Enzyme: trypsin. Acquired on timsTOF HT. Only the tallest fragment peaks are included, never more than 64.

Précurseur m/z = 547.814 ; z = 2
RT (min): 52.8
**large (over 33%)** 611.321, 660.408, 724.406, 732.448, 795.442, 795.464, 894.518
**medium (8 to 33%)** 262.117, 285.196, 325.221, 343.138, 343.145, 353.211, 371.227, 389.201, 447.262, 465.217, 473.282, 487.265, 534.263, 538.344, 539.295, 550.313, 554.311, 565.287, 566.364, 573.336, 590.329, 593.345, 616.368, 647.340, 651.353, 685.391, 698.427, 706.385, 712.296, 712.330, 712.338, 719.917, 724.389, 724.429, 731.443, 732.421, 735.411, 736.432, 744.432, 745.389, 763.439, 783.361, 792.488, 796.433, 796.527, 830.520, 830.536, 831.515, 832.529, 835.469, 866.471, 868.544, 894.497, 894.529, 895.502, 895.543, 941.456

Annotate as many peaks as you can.
554.311: y4
611.321: y5 +G
724.406: y6 +I
795.442: y7 +A
894.518: y8 +V
371.227: b4
660.408: y6-CH4SO
731.443: y7-CH4SO
539.295: precursor-NH3++
465.217: internal IGM(ox)F

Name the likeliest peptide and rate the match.
SIVAIGM(ox)FLK
P(correct): 0.99

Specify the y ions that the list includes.
y4, y5, y6, y7 and y8.

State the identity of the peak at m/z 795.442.
It is y7 at m/z 795.442: the last 7 residues (AIGMFLK), charge 1+.

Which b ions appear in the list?
b4.